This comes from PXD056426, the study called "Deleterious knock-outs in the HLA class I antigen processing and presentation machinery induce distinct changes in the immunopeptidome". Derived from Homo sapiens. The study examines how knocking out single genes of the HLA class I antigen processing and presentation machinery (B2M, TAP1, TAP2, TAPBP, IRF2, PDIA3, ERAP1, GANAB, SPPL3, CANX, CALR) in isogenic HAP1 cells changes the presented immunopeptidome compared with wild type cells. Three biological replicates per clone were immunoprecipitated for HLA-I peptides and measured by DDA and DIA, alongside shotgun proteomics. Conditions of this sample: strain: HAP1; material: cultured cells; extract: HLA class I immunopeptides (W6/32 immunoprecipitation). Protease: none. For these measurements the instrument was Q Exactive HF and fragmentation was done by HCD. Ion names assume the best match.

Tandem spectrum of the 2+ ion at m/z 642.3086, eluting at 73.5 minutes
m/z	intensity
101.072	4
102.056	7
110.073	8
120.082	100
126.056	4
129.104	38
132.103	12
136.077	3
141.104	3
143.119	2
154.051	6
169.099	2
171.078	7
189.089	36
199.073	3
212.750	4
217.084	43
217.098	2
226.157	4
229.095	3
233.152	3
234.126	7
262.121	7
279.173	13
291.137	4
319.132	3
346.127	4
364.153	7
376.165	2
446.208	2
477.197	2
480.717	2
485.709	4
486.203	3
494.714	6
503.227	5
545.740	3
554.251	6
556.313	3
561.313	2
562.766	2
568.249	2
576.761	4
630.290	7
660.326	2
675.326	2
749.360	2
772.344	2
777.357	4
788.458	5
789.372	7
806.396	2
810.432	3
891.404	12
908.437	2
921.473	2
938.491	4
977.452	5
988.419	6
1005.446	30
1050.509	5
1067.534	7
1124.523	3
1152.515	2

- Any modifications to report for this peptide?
  None to report.

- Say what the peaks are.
  132.103: y1 +L | 279.173: y2 +F | 810.432: y6 | 938.491: y7 +Q | 1067.534: y8 +E | 217.084: b2 +SE | 346.127: b3 +E | 630.290: b5 +QR | 777.357: b6 +F | 891.404: b7 +N | 446.208: b7++ | 1005.446: b8 +N | 503.227: b8++ | 1152.515: b9 +F | 576.761: b9++ | 921.473: y7-NH3 | 1050.509: y8-NH3 | 199.073: b2-H2O | 988.419: b8-NH3 | 494.714: b8-NH3++ | 568.249: b9-NH3++ | 189.089: a2 | 749.360: a6 | 977.452: a8 | 1124.523: a9 | 229.095: NN internal | 234.126: FN-CO internal | 262.121: FN internal | 376.165: FNN internal | 101.072: immonium Q | 102.056: immonium E | 120.082: immonium F

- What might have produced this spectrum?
  SEEQRFNNFL
Confidence in the match: confident, 99%

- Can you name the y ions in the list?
  y1, y2, y6, y7 and y8.